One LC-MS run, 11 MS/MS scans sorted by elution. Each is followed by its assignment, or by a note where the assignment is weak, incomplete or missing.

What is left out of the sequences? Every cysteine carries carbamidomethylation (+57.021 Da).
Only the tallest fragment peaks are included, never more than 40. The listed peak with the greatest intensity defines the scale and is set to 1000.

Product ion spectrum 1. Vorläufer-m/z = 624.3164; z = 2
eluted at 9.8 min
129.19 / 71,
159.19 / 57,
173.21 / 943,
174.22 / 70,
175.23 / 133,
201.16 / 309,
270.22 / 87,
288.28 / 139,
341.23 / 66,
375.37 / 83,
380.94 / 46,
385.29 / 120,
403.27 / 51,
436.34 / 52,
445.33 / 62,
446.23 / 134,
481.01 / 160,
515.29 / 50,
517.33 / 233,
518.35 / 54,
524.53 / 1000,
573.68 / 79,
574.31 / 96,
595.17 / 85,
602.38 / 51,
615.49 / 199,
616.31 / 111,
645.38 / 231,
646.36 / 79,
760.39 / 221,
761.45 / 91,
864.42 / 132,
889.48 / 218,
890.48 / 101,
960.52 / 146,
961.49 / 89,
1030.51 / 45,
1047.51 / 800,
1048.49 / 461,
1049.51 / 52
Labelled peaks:
* 175.23 = y1 +R
* 375.37 = y3 +AE
* 446.23 = y4 +A
* 517.33 = y5 +A
* 645.38 = y6 +K
* 760.39 = y7 +D
* 380.94 = y7(2+)
* 889.48 = y8 +E
* 445.33 = y8(2+)
* 960.52 = y9 +A
* 481.01 = y9(2+)
* 1047.51 = y10 +S
* 524.53 = y10(2+)
* 201.16 = b2 +TV
* 288.28 = b3 +S
* 436.34 = y8-H2O(2+)
* 1030.51 = y10-NH3
* 515.29 = y10-H2O(2+)
* 270.22 = b3-H2O
* 341.23 = b4-H2O
* 173.21 = a2
* 615.49 = precursor-H2O(2+)
* 518.35 = y5 M+1
* 646.36 = y6 M+1
* 761.45 = y7 M+1
* 890.48 = y8 M+1
* 961.49 = y9 M+1
* 1048.49 = y10 M+1
Top candidate: TVSAEDKAAAER (prob. 0.99)

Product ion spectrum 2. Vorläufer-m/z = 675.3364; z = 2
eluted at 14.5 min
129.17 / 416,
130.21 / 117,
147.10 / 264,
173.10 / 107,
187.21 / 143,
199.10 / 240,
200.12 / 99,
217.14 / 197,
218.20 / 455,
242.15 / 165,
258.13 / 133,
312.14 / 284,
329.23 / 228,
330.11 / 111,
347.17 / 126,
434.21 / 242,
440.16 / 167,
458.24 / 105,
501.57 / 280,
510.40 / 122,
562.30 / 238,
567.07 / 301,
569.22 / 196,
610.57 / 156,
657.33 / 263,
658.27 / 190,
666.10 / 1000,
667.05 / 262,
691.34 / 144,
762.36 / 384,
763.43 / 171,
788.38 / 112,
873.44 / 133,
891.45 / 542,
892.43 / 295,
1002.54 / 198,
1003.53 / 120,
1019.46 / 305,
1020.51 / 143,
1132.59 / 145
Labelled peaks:
* 147.10 = y1 +K
* 218.20 = y2 +A
* 347.17 = y3 +E
* 434.21 = y4 +S
* 562.30 = y5 +K
* 691.34 = y6 +E
* 762.36 = y7 +A
* 891.45 = y8 +E
* 1019.46 = y9 +Q
* 510.40 = y9(2+)
* 1132.59 = y10 +L
* 567.07 = y10(2+)
* 610.57 = y11(2+) +S
* 217.14 = b2 +ES
* 458.24 = b4 +LQ
* 1002.54 = b9
* 129.17 = y1-H2O
* 329.23 = y3-H2O
* 873.44 = y8-H2O
* 199.10 = b2-H2O
* 312.14 = b3-H2O
* 440.16 = b4-H2O
* 569.22 = b5-H2O
* 666.10 = precursor-H2O(2+)
* 763.43 = y7 M+1
* 892.43 = y8 M+1
* 1003.53 = b9 M+1
* 1020.51 = y9 M+1
Top candidate: ESLQEAEKSEAK selected as M+1 (prob. 0.99)

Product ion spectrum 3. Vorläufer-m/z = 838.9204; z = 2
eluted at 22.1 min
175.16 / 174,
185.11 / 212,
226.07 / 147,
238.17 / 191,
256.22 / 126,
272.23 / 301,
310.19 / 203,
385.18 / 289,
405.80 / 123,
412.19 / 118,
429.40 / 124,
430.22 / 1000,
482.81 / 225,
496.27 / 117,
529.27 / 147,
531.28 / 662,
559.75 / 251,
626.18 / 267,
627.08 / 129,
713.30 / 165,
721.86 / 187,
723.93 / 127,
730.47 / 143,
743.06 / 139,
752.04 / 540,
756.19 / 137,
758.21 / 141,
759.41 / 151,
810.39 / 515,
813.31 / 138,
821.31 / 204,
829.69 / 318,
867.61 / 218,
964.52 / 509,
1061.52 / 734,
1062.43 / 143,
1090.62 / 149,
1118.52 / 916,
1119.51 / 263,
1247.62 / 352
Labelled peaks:
* 529.27 = y5
* 867.61 = y9
* 964.52 = y10 +P
* 482.81 = y10(2+)
* 1118.52 = y12 +GP
* 559.75 = y12(2+)
* 1247.62 = y13 +E
* 752.04 = y16(2+) +PSA
* 430.22 = b5
* 743.06 = y16-H2O(2+)
* 412.19 = b5-H2O
* 175.16 = y1 or b2
* 272.23 = y2 or b3
* 531.28 = y11(2+) or a6
* 713.30 = b8 or y7
* 810.39 = y8 or b9
* 1061.52 = y11 or b12
* 829.69 = precursor-H2O(2+)
* 1119.51 = y12 M+1
Top candidate: SSPSAEGPPGPPSGTVPR (prob. 0.99)

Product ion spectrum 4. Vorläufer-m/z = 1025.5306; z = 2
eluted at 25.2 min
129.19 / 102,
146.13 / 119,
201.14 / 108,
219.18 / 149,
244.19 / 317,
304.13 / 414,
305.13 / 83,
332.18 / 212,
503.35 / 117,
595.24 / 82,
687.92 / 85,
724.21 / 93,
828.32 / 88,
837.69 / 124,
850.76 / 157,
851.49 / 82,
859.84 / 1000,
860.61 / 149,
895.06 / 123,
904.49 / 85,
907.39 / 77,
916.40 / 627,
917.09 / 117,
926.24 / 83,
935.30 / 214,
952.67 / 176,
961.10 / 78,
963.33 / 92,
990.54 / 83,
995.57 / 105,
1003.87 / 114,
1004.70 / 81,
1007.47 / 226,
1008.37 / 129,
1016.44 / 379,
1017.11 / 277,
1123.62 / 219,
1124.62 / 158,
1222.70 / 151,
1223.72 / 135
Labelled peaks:
* 503.35 = y5
* 828.32 = y8 +PIN(deam)
* 916.40 = y17(2+)
* 219.18 = b2 +AF
* 1222.70 = b11
* 129.19 = y1-H2O
* 907.39 = y17-H2O(2+)
* 201.14 = b2-H2O
* 304.13 = a3
* 332.18 = y3 or b3
* 859.84 = y16(2+) or b16(2+)
* 952.67 = b9 or b18(2+)
* 1016.44 = precursor-H2O(2+)
* 1223.72 = b11 M+1
Top candidate: AFLASPEHVNRPIN(deam)GNGKQ (prob. 0.50); AFLASPEHVNRPINGN(deam)GKQ (prob. 0.10)
These differ only in where the modification sits.

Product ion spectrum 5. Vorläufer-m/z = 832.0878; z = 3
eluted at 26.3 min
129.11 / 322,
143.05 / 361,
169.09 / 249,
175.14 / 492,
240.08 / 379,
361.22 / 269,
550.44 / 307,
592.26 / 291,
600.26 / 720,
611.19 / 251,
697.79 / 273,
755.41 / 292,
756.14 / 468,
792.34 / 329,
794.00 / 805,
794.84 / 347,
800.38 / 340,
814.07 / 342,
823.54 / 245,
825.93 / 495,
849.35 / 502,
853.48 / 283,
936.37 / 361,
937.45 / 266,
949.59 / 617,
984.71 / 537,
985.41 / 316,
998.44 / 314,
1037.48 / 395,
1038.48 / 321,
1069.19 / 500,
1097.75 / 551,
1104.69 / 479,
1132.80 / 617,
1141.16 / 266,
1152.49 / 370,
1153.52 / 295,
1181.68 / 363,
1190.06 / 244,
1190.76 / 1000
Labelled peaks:
* 361.22 = y3 +LTK
* 600.26 = y6 +PAA
* 800.38 = y8 +AE
* 792.34 = y16(2+)
* 949.59 = y20(2+)
* 984.71 = y21(2+) +A
* 1069.19 = y23(2+) +PA
* 1097.75 = y24(2+) +G
* 1141.16 = y25(2+) +S
* 143.05 = b2 +AA
* 129.11 = y1-H2O
* 853.48 = y9-H2O
* 755.41 = y25-H2O(3+) or y25-NH3(3+)
Top candidate: AAASGPAAGGEAPKASEAEAAEPAALTK (prob. 0.90)

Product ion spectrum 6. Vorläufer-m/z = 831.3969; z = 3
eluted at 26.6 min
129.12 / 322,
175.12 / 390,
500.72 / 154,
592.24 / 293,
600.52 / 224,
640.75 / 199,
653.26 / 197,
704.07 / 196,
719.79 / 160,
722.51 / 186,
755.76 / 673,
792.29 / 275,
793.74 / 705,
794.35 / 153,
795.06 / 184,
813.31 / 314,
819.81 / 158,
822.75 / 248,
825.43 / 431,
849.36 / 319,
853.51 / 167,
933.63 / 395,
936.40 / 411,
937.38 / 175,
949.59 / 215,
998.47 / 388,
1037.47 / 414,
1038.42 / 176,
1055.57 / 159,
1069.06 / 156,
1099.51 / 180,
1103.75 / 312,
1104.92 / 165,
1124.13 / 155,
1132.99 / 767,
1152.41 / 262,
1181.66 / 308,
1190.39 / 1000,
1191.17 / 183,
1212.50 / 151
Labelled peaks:
* 175.12 = y1 +R
* 592.24 = y5
* 792.29 = y7 +SI
* 849.36 = y8 +G
* 936.40 = y9 +S
* 1037.47 = y10 +T
* 1152.41 = y11 +D
* 640.75 = y12(2+) +K
* 853.51 = y16(2+)
* 933.63 = y17(2+) +C
* 998.47 = y18(2+) +E
* 1055.57 = y19(2+) +D
* 704.07 = y19(3+)
* 1103.75 = y20(2+) +P
* 1132.99 = y21(2+) +G
* 755.76 = y21(3+)
* 1190.39 = y22(2+) +N(deam)
* 793.74 = y22(3+)
* 500.72 = b9(2+)
* 1099.51 = b10 +V
* 1212.50 = b11 +I
* 822.75 = b15(2+)
* 813.31 = b15-H2O(2+)
* 719.79 = b13-NH3(2+) or b13-H2O(2+)
* 937.38 = y9 M+1
* 1038.42 = y10 M+1
Top candidate: IN(deam)GPDECGRVIKDTSGSISNTDR (prob. 0.85)

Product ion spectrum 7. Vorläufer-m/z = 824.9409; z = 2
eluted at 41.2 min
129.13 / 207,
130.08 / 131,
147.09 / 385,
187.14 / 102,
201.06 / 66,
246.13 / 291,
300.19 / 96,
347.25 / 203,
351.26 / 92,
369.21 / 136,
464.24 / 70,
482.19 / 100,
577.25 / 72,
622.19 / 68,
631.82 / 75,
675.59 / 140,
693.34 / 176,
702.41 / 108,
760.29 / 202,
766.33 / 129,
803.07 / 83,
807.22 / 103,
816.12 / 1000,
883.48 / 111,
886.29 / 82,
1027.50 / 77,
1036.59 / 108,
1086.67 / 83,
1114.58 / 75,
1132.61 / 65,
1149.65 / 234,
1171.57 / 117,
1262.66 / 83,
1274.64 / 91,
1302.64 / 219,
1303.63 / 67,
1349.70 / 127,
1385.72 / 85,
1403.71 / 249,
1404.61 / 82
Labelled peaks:
* 147.09 = y1 +K
* 246.13 = y2 +V
* 347.25 = y3 +T
* 622.19 = y6 +SGM
* 766.33 = y8 +GS
* 1036.59 = y10 +NR
* 1149.65 = y11 +L
* 1262.66 = y12 +I
* 631.82 = y12(2+)
* 1349.70 = y13 +S
* 675.59 = y13(2+)
* 760.29 = y15(2+) +GL
* 187.14 = b2 +EG
* 300.19 = b3 +L
* 883.48 = b8
* 1027.50 = b10 +GS
* 1114.58 = b11 +S
* 1171.57 = b12 +G
* 1302.64 = b13 +M
* 1403.71 = b14 +T
* 702.41 = b14(2+)
* 129.13 = y1-H2O
* 1132.61 = y11-NH3
* 369.21 = b4-H2O
* 482.19 = b5-H2O
* 577.25 = b12-H2O(2+)
* 1385.72 = b14-H2O
* 1274.64 = a13
* 816.12 = precursor-H2O(2+)
* 1303.63 = b13 M+1
* 1404.61 = b14 M+1
Top candidate: EGLSILNRGSSGMTVK (prob. 0.99)

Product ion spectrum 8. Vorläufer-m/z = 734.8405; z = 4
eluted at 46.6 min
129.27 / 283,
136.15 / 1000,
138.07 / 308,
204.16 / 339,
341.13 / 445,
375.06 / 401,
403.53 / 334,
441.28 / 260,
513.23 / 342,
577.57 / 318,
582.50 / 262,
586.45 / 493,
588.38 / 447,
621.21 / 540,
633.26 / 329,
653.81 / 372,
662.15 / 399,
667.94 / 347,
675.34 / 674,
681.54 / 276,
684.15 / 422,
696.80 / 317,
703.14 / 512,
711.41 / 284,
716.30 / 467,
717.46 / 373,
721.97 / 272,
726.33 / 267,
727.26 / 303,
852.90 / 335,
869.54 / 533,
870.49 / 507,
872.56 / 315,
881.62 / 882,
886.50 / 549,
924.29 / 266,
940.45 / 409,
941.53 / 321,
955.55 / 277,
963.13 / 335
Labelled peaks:
* 869.54 = y7
* 940.45 = y8 +A
* 955.55 = b9
* 586.45 = b11(2+) +SE
* 667.94 = b12(2+) +Y
* 711.41 = b13(2+) +S
* 852.90 = b16(2+) +PAD
* 881.62 = b17(2+) +G
* 963.13 = b18(2+) +Y
* 441.28 = b4-NH3
* 129.27 = a1
* 136.15 = Y immonium
Top candidate: RLSTEHSSGSEYSPADGYAAFNNVYGR selected as M+1 (prob. 0.90)

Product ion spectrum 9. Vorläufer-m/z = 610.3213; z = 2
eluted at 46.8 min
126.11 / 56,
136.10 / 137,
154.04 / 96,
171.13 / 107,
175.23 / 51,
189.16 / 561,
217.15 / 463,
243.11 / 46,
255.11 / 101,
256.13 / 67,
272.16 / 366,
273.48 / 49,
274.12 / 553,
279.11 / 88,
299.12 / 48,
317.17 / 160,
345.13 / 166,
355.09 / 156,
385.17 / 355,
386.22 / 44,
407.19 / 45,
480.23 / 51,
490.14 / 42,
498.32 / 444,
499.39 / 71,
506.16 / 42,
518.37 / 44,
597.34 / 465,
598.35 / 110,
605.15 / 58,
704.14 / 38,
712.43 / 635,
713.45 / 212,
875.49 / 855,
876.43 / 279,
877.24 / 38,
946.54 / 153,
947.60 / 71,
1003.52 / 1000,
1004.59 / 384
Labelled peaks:
* 175.23 = y1 +R
* 272.16 = y2 +P
* 385.17 = y3 +L
* 498.32 = y4 +I
* 597.34 = y5 +V
* 299.12 = y5(2+)
* 712.43 = y6 +D
* 875.49 = y7 +Y
* 946.54 = y8 +A
* 1003.52 = y9 +G
* 217.15 = b2 +SE
* 274.12 = b3 +G
* 345.13 = b4 +A
* 255.11 = y2-NH3
* 490.14 = b5-H2O
* 605.15 = b6-H2O
* 704.14 = b7-H2O
* 189.16 = a2
* 317.17 = a4
* 136.10 = Y immonium
* 386.22 = y3 M+1
* 499.39 = y4 M+1
* 598.35 = y5 M+1
* 713.45 = y6 M+1
* 876.43 = y7 M+1
* 947.60 = y8 M+1
* 1004.59 = y9 M+1
Top candidate: SEGAYDVILPR (prob. 0.99)

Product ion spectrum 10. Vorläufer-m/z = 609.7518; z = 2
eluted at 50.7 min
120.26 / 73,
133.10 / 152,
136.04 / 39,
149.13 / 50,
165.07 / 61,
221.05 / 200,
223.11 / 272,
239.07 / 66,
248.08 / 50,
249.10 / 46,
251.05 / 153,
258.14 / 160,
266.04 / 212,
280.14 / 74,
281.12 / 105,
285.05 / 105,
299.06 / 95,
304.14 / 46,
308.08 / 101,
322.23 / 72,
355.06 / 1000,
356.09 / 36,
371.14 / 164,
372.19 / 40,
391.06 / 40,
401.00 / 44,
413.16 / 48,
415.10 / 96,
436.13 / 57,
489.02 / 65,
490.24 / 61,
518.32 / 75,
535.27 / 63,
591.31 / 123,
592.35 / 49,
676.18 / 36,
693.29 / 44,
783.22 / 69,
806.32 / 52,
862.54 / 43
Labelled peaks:
* 266.04 = y2 +CS
* 413.16 = y3 +F
* 783.22 = y6 +PCI
* 251.05 = b2 +SY
* 322.23 = b3 +A
* 436.13 = b4 +N
* 693.29 = b6 +PC
* 806.32 = b7 +I
* 248.08 = y2-H2O
* 304.14 = b3-H2O
* 676.18 = b6-NH3
* 223.11 = a2
* 136.04 = Y immonium
Top candidate: SYANPCIFCS (prob. 0.99)

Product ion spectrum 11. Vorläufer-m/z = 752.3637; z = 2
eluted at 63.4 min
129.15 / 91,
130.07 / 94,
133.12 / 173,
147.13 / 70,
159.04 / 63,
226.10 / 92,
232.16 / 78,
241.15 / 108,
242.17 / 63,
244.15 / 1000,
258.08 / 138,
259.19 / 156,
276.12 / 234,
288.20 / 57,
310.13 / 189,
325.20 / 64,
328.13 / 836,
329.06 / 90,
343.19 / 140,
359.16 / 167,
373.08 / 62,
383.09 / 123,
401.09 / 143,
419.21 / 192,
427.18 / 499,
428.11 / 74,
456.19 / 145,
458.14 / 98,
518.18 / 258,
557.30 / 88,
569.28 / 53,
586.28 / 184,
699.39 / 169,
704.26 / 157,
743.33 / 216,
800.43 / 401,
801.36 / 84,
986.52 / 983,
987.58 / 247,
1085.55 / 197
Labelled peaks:
* 147.13 = y1 +K
* 244.15 = y2 +P
* 359.16 = y3 +D
* 458.14 = y4 +V
* 586.28 = y5 +Q
* 699.39 = y6 +L
* 800.43 = y7 +T
* 986.52 = y8 +W
* 1085.55 = y9 +V
* 130.07 = b1 +(fo)-T
* 259.19 = b2 +E
* 419.21 = b3 +C
* 518.18 = b4 +V
* 704.26 = b5 +W
* 129.15 = y1-H2O
* 226.10 = y2-H2O
* 569.28 = y5-NH3
* 241.15 = b2-H2O
* 401.09 = b3-H2O
* 743.33 = precursor-H2O(2+)
* 159.04 = W immonium
* 801.36 = y7 M+1
* 987.58 = y8 M+1
Top candidate: (fo)-TECVWTLQVDPK (prob. 0.85)

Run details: The sample comes from Sus scrofa domesticus. Extracellular vesicles isolated by differential ultracentrifugation and 0.22 µm filtration; lysed in 8 M urea, trypsin digested; nano-LC C18 75 min gradient on UltiMate 3000 coupled to Orbitrap Fusion Lumos, positive mode, data-dependent acquisition. The proteins underwent trypsin digestion. Fragmentation method: HCD. Fragments were measured at unit resolution, so match them within 0.5 m/z.